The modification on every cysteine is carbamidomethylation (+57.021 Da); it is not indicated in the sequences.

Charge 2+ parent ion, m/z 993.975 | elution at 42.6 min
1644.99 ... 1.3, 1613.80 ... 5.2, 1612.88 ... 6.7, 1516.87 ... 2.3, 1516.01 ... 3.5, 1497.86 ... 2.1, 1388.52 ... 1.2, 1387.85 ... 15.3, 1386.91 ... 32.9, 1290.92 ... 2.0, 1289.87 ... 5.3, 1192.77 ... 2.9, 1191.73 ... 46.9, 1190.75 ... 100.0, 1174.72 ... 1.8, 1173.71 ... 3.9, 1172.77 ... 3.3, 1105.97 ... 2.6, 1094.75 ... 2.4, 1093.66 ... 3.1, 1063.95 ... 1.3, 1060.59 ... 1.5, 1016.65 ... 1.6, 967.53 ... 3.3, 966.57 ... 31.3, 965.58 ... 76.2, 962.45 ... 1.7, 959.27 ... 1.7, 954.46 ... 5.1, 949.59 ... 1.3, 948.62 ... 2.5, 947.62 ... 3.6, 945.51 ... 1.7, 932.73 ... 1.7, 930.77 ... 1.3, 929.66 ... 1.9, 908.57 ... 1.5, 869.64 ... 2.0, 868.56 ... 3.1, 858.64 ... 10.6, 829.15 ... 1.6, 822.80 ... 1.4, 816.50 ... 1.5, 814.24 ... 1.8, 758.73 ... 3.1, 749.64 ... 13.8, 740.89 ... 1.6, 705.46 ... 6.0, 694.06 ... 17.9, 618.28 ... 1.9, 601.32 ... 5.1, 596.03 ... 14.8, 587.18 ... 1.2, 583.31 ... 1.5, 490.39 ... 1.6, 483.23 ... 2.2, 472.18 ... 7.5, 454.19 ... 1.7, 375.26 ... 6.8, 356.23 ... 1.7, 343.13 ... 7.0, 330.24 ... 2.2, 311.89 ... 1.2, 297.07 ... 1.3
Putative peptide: [Formyl]-GGEAEEPVPKPYSQDLSR
Probability: 85%
PTMs: formylation on the N-terminus
Elemental formula: C85H131N23O32
Matched intensity: 87%
Backbone bonds with an ion: 12 of 17
Protein match: Protein bassoon (Bsn, O88737)
Position in protein: 671-688
Species: Mus musculus
Precursor neutral mass: 1985.935 Da
Marked peaks: b4 = 343.13, y3 = 375.26, b5 = 472.18, y4 = 490.39, y10++ = 596.03, y12++ = 694.06, y6 = 705.46, b14++ or y13-H2O++ = 749.64, y13++ = 758.73, y15++ = 858.64, y7 = 868.56, y7 M+1 = 869.64, y8-H2O = 947.62, y8 = 965.58, y8 M+1 = 966.57, y9 = 1093.66, y9 M+1 = 1094.75, y10-H2O = 1172.77, y10-NH3 = 1173.71, y10-NH3 M+1 = 1174.72, y10 = 1190.75, y10 M+1 = 1191.73, y11 = 1289.87, y11 M+1 = 1290.92, y12 = 1386.91, y12 M+1 = 1387.85, y13 = 1516.01, y13 M+1 = 1516.87, b15 = 1612.88, b15 M+1 = 1613.80

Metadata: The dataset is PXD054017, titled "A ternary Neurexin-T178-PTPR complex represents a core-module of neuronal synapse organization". Species in the dataset: Mus musculus and Rattus norvegicus. Conditions of this sample: material: brain membrane fraction; treatment: affinity purification with anti-RTN4R; method: Orbitrap Elite, CID top10. Digestion enzyme: trypsin. MS2 resolution: low (0.5 m/z tolerance).